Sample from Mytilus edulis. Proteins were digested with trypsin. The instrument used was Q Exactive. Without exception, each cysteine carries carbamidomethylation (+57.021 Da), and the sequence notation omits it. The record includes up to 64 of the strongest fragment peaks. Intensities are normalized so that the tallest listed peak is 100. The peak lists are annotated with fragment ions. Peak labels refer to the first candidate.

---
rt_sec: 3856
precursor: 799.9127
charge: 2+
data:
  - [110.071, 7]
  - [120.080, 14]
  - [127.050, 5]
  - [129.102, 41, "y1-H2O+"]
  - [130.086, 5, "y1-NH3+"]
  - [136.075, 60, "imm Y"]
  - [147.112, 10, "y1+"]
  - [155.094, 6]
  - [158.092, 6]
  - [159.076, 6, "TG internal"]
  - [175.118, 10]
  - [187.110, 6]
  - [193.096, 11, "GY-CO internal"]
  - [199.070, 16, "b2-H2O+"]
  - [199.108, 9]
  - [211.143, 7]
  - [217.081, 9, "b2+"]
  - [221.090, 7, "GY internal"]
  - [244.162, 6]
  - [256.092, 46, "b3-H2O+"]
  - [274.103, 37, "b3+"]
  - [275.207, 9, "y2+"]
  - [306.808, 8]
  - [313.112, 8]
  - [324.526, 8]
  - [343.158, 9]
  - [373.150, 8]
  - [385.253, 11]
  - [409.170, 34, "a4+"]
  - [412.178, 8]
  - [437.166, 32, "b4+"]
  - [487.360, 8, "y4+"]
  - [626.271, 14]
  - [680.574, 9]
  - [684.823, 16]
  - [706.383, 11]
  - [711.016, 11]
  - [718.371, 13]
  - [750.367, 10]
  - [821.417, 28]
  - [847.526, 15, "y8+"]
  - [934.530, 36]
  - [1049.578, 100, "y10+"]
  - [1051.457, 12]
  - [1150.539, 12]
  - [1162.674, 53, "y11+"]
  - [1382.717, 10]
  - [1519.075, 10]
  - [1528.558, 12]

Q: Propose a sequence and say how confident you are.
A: DTGYIDSASTTVIKK
Reliability: strong, 90%
Alternative assignments: none

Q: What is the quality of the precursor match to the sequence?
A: Calculated m/z 799.9172 implies an error of -5.7 ppm.

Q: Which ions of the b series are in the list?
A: b2, b3 and b4.

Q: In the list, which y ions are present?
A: y1, y2, y4, y8, y10 and y11.

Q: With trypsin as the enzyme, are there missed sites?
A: Cleavage was missed after K14, for a total of 1.